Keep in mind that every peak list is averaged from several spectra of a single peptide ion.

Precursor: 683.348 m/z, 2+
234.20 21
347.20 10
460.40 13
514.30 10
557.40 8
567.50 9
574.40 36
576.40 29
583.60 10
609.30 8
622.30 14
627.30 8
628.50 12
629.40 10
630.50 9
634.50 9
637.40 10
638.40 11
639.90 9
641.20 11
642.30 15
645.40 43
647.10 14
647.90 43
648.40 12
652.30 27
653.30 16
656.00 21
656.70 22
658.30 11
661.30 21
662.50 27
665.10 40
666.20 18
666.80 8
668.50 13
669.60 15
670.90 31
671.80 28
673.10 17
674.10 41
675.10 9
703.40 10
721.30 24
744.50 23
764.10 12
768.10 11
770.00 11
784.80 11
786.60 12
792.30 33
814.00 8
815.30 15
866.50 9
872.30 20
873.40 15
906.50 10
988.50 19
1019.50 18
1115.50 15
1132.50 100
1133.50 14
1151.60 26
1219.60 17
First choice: DVYDEVANLLSK
Est. probability: 99%
Modifications: none
Calculated monoisotopic mass: 1364.6824 Da
Share of listed intensity explained: 43%
Protein match: DNA polymerase alpha catalytic subunit (pol1, P28040)
Protein positions: 394-405
Stretches of unproven order: D1-V2, D4-E5
Fragment ions:
234.20	y2
347.20	y3
460.40	y4
574.40	y5
576.40	y10++
622.30	b5
645.40	y6
674.10	prec-H2O++
721.30	b6
744.50	y7
792.30	b7
906.50	b8
988.50	y9
1019.50	b9
1115.50	b10-NH3
1132.50	b10
1133.50	b10 iso1
1151.60	y10
1219.60	b11

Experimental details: The sample is from Schizosaccharomyces pombe. The fragmentation method was CID. Fragment tolerance: 0.5 m/z.